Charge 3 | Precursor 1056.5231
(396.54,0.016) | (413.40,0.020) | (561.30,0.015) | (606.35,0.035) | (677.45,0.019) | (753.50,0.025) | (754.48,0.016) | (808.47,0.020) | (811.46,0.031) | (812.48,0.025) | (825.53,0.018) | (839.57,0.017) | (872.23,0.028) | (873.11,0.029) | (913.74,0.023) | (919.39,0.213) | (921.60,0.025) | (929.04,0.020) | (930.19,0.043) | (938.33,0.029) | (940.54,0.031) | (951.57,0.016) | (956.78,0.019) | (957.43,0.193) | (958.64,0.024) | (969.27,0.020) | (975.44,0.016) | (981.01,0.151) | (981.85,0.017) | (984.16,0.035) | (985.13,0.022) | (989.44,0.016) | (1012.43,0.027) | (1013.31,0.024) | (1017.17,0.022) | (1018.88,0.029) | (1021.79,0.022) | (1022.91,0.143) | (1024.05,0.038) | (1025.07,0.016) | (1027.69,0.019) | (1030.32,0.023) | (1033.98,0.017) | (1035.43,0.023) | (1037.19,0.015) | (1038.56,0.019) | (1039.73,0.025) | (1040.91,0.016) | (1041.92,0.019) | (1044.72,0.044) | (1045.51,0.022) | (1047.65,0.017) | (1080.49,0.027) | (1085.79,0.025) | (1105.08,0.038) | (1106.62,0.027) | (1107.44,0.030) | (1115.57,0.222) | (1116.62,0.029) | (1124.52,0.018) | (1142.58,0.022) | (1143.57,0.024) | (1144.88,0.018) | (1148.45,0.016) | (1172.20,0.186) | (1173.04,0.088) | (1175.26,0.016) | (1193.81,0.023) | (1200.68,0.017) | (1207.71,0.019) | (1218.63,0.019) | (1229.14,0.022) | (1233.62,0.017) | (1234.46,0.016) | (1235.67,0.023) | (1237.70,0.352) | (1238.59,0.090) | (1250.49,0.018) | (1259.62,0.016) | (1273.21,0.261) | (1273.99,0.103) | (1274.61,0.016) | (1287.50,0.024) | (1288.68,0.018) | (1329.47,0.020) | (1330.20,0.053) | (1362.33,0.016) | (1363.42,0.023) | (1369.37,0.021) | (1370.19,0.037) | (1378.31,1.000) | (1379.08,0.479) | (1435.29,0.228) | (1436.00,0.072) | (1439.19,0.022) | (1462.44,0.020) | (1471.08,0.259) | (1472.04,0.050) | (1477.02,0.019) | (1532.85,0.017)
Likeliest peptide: NIANPIAMLNASVDMLEHLGHDSHAEVIR (prob. 0.90)
PTMs: none; Elemental formula: C135H219N41O43S2; Calculated mass: 3166.5652 Da; Explained intensity: 55%; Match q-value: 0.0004; Organism: Bemisia tabaci; Precursor neutral mass: 3166.547 Da; Residues whose order the peaks leave open: N1-I2, P5-I6, N10-A11, S12-V13, D14-D22, S23-R29
Matched peaks: b6-NH3+ (606.35) | y7+ (811.46) | y25+++ (919.39) | y16++ (930.19) | y26+++ (957.43) | y27+++ (981.01) | y18++ (1022.91) | y20++ (1115.57) | y21++ (1172.20) | y22++ (1237.70) | y23++ (1273.21) | y25++ (1378.31) | y26++ (1435.29) | y27++ (1471.08)

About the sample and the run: Derived from Bemisia tabaci. The protease here was trypsin. Mass spectrometer: LTQ Orbitrap Velos. Fragment m/z values are accurate only to about 0.5.